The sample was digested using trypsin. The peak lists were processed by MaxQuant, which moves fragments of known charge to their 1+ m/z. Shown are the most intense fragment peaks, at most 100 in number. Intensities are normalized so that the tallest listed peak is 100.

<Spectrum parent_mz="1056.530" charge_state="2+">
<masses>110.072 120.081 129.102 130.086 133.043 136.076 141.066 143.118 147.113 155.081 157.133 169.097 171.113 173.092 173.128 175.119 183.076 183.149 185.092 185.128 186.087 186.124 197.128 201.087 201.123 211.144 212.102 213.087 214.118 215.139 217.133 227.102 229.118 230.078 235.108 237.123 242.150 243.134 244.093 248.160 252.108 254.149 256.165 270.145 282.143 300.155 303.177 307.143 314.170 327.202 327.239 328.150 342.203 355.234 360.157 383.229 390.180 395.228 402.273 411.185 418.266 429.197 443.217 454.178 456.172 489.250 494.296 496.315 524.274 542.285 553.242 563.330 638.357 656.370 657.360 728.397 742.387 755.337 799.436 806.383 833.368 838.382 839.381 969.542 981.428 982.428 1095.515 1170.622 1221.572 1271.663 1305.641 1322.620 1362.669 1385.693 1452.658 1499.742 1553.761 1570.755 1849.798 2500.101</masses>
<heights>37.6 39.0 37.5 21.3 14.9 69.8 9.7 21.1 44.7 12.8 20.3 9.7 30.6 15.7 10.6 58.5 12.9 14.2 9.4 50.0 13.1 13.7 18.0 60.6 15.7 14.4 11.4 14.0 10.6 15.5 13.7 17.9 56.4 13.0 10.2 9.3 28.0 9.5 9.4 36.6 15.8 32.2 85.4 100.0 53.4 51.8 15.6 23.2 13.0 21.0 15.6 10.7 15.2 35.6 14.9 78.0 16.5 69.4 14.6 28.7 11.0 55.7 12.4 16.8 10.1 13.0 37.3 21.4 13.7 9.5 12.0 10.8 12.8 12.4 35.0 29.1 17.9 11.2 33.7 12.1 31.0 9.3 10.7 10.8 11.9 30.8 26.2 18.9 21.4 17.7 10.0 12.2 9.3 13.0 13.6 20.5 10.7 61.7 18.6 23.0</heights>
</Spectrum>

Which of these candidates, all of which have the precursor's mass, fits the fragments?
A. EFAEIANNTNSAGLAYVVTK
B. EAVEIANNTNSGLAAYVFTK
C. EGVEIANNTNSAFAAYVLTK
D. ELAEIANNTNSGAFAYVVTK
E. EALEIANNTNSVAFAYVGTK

Result: B, EAVEIANNTNSGLAAYVFTK. Series b and y, matched ions: 2 for A, 16 for B, 2 for C, 5 for D and 6 for E.

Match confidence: very high, 99%
Assigned peaks: int LAA (256.165), immonium Y (136.076), y3 (395.228), b2 (201.087), b4 (429.197), b3-H2O (282.143), b3 (300.155), y1 (147.113), immonium F (120.081), y1-H2O (129.102), y4 (494.296), y2 (248.160), y5 (657.360), y7 (799.436), y6 (728.397), b4-H2O (411.185), int GLA (242.150), y1-NH3 (130.086), y14 (1499.742), y11 (1170.622), y12 (1271.663), a2 (173.092), int VEI (342.203), int TNSG (360.157), b5-H2O (524.274), int EIA (314.170), y13 (1385.693), b2-H2O (183.076), y9 (969.542), y15-NH3 (1553.761), b5 (542.285)